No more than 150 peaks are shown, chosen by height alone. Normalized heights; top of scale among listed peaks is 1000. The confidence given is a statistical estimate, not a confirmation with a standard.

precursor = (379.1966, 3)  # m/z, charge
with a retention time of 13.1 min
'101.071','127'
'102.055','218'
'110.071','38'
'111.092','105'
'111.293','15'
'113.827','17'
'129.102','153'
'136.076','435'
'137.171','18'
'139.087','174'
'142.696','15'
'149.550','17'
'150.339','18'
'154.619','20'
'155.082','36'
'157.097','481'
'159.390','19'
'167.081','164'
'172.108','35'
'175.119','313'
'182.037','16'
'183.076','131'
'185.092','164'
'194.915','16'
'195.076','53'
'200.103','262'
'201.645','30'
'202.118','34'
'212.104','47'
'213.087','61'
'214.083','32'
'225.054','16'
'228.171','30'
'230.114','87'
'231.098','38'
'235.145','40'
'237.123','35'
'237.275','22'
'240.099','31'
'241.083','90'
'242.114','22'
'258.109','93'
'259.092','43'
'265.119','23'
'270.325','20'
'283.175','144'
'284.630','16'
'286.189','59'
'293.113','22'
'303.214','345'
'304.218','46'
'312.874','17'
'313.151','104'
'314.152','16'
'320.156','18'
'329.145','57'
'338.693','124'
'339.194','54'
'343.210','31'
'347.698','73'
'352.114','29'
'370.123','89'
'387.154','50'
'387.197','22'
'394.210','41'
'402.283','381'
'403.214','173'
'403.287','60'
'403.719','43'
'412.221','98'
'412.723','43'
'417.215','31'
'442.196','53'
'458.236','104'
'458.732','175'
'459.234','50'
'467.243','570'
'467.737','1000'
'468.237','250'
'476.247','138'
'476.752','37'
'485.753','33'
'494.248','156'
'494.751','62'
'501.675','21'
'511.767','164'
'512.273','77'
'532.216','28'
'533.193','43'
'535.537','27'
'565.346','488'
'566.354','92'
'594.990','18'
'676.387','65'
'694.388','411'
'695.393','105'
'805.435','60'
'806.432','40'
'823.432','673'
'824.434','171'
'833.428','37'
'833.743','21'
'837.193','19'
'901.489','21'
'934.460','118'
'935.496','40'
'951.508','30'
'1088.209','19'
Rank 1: (+42.01)-AAQEEYVKR
Confidence in the match: almost certain
Monoisotopic mass: 1134.5669 Da | Matched intensity: 78% | Bonds covered: 8 of 8 | Source protein: Fructose-bisphosphate aldolase A (ALDOA, P04075) | Organism: Homo sapiens | Measured neutral mass: 1134.568 Da
Labelled peaks: {"101.071": "imm. Q", "102.055": "imm. E", "136.076": "imm. Y", "157.097": "a2", "167.081": "b2-18", "172.108": "int. AQ-28", "175.119": "y1", "185.092": "b2", "200.103": "int. AQ", "201.645": "y3^2", "228.171": "int. VK", "230.114": "int. QE-28", "231.098": "int. EE-28", "240.099": "int. QE-18", "241.083": "int. EE-18", "258.109": "int. QE", "259.092": "int. EE", "265.119": "int. EY-28", "283.175": "y4^2", "286.189": "y2-17", "293.113": "int. EY", "303.214": "y2", "304.218": "y2+i", "313.151": "b3", "314.152": "b3+i", "329.145": "int. AQE", "338.693": "y5-18^2", "339.194": "y5-18^2+i", "347.698": "y5^2", "387.154": "int. QEE", "402.283": "y3", "403.214": "y6-18^2", "403.287": "y3+i", "403.719": "y6-18^2+i", "412.221": "y6^2", "412.723": "y6^2+i", "442.196": "b4", "467.243": "y7-18^2", "467.737": "y7-17^2", "468.237": "y7-17^2+i", "476.247": "y7^2", "476.752": "y7^2+i", "511.767": "y8^2", "512.273": "y8^2+i", "565.346": "y4", "566.354": "y4+i", "694.388": "y5", "695.393": "y5+i", "823.432": "y6", "824.434": "y6+i", "934.460": "y7-17"}

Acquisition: Material from Homo sapiens was analysed. Protease for the digest: trypsin. For these spectra the fragmentation method was HCD.